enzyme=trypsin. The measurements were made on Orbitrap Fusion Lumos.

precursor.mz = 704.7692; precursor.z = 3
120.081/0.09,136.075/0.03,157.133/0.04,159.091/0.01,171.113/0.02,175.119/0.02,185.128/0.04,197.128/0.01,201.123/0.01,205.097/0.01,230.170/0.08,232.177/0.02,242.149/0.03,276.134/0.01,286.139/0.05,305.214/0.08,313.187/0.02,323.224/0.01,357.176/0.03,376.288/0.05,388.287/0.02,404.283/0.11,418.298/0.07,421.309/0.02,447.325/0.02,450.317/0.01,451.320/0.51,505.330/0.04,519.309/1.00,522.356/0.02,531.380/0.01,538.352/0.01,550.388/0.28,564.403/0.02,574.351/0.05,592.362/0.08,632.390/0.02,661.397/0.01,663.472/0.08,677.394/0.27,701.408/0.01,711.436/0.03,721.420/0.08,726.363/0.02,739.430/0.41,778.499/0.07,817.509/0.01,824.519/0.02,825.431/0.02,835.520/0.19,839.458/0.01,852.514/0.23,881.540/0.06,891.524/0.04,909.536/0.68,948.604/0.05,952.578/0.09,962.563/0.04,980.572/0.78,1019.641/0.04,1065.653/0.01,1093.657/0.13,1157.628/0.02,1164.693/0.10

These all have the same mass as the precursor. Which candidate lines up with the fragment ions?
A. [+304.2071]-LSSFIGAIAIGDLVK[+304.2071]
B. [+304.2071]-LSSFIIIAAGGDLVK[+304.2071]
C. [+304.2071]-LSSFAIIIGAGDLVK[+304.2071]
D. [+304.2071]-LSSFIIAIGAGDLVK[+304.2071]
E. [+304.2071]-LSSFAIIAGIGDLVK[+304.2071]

A - [+304.2071]-LSSFIGAIAIGDLVK[+304.2071].

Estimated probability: 0.99
Assignments:
- y(1)+, 451.320
- y(2)+, 550.388
- y(3)+, 663.472
- y(4)+, 778.499
- y(5)+, 835.520
- y(6)+, 948.604
- y(7)+, 1019.641
- b(1)+, 418.298
- b(2)+, 505.330
- b(3)+, 592.362
- b(4)+, 739.430
- b(5)+, 852.514
- b(6)+, 909.536
- b(7)+, 980.572
- b(8)+, 1093.657
- b(9)+, 1164.693
- y(5)-H2O+, 817.509
- b(3)-H2O+, 574.351
- b(4)-H2O+, 721.420
- b(6)-H2O+, 891.524
- b(7)-H2O+, 962.563
- a(4)+, 711.436
- a(5)+, 824.519
- a(6)+, 881.540
- a(7)+, 952.578
- int AI-CO, 157.133
- int IG, 171.113
- int AI, 185.128
- int IGA, 242.149
- int IGD, 286.139
- int GAIA, 313.187
- int AIGD, 357.176
- imm. F, 120.081
- cleaved tag, 305.214